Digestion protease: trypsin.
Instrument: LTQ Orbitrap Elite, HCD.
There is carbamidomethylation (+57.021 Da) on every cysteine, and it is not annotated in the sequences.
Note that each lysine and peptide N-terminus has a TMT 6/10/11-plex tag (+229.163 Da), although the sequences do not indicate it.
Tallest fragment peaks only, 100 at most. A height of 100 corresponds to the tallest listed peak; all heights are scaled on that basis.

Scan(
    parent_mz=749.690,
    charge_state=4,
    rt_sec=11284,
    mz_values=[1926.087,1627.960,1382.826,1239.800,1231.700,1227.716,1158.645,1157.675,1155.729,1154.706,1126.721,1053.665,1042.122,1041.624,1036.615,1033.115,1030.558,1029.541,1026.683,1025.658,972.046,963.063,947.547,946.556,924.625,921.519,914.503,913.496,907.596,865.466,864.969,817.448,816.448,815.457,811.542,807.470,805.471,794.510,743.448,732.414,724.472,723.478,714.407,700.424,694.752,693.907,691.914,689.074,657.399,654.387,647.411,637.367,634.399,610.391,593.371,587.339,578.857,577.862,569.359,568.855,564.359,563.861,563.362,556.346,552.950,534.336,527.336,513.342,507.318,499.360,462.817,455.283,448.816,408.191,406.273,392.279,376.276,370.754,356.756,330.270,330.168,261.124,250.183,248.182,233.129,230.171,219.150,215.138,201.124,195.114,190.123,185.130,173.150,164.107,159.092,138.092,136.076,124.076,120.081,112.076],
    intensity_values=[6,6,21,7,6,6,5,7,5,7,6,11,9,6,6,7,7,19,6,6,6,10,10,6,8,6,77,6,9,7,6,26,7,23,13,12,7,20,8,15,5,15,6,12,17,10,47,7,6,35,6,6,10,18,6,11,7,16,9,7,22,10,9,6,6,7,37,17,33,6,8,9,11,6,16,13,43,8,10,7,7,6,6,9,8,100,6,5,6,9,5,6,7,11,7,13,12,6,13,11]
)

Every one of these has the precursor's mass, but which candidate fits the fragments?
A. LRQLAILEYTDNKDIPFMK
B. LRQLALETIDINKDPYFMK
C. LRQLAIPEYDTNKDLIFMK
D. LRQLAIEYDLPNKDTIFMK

Result: B, LRQLALETIDINKDPYFMK. Matched fragment ions of the b and y series: 10 for A, 28 for B, 11 for C and 13 for D.

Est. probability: 0.99
Marked peaks: 120.08: imm(F) | 136.08: imm(Y) | 185.13: int. LA | 215.14: int. TI | 230.17: tag ion | 233.13: int. PY-CO | 250.18: b2++ | 261.12: int. PY | 330.17: int. TID | 370.75: b4++ | 376.28: y1+ | 406.27: b5++ | 408.19: int. PYF | 462.82: b6++ | 499.36: b2+ | 507.32: y2+ | 527.34: b7++ | 568.86: b8-H2O++ | 569.36: b8-H2O++ isotope | 577.86: b8++ | 587.34: int. NKD | 610.39: b3-NH3+ | 634.40: b9++ | 637.37: y3-NH3+ | 654.39: y3+ | 691.91: b10++ | 693.91: y7++ | 694.75: b14+++ | 700.42: int. DINK | 723.48: b4-NH3+ | 794.51: b5-NH3+ | 805.47: b12++ | 807.47: y9++ | 811.54: b5+ | 817.45: y4+ | 864.97: y10++ | 865.47: y10++ isotope | 907.60: b6-NH3+ | 914.50: y5+ | 921.52: y11++ | 924.63: b6+ | 972.05: y12++ | 1029.54: y6+ | 1033.12: b14-NH3++ | 1041.62: b14++ | 1042.12: b14++ isotope | 1053.67: b7+ | 1126.72: a8+ | 1154.71: b8+ | 1382.83: b10+